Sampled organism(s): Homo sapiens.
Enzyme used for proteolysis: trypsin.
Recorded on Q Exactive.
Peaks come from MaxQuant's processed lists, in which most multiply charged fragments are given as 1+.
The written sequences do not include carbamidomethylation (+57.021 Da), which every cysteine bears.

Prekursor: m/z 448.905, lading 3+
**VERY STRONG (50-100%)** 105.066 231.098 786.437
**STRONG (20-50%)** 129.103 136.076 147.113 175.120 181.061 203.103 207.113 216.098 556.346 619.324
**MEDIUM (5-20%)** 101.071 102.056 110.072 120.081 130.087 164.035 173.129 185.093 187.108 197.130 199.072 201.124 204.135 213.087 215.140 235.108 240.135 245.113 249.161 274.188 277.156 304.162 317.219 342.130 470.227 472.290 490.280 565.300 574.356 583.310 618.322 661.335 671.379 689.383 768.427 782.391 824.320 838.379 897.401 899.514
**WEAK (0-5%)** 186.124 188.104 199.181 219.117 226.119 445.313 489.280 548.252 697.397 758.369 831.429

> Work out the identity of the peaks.
| m/z | ion |
|---|---|
| 147.113 | y1 +K |
| 204.135 | y2 +G |
| 317.219 | y3 +I |
| 445.313 | y4 +K |
| 574.356 | y5 +E |
| 689.383 | y6 +D |
| 786.437 | y7 +P |
| 899.514 | y8 +L |
| 216.098 | b2 +SQ |
| 129.103 | y1-H2O |
| 130.087 | y1-NH3 |
| 186.124 | y2-H2O |
| 187.108 | y2-NH3 |
| 556.346 | y5-H2O |
| 671.379 | y6-H2O |
| 768.427 | y7-H2O |
| 199.072 | b2-NH3 |
| 188.104 | a2 |
| 342.130 | int. PDE |
| 470.227 | int. PDEK |
| 583.310 | int. PDEKI |
| 101.071 | imm. Q |
| 102.056 | imm. E |

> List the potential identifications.
SQTELPDEKIGK, probability 0.99

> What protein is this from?
Ribonucleases P/MRP protein subunit POP1 (POP1, Q99575), residues 371 to 382.

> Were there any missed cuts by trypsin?
Number missed: 1, directly after K9.

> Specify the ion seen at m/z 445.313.
m/z 445.313 corresponds to y4, i.e. the last 4 residues (KIGK), charge 1+.